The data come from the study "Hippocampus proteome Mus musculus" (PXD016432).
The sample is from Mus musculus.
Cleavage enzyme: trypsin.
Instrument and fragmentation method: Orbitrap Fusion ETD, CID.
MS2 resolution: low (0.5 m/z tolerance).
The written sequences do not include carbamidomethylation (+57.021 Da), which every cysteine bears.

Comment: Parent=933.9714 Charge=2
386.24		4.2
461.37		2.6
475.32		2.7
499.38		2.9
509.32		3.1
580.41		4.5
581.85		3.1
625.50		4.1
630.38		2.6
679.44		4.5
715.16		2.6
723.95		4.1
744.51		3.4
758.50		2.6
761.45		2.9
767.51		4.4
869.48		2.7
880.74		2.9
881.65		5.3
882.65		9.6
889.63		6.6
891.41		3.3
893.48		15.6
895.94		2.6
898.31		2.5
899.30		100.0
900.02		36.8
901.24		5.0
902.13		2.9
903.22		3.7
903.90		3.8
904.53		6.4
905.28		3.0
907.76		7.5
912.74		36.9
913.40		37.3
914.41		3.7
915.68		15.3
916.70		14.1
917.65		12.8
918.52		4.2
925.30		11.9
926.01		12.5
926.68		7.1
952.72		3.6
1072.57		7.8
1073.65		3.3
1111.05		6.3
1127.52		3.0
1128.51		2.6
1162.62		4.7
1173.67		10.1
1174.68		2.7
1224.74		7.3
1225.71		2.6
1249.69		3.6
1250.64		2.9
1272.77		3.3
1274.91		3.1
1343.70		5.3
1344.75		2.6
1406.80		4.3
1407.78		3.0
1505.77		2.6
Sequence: (carb)-SAALLLQNDHNADVQSK
ID confidence: very weak
Measured neutral mass: 1865.928 Da
Fragment annotation: 925.30 (precursor-H2O^2+) | 1406.80 (b13) | 386.24 (b4) | 1127.52 (y10) | 1407.78 (b13 isotope) | 499.38 (b5) | 761.45 (y7) | 1505.77 (b14) | 1128.51 (y10 isotope) | 630.38 (y6-NH3) | 461.37 (y4) | 898.31 (y8)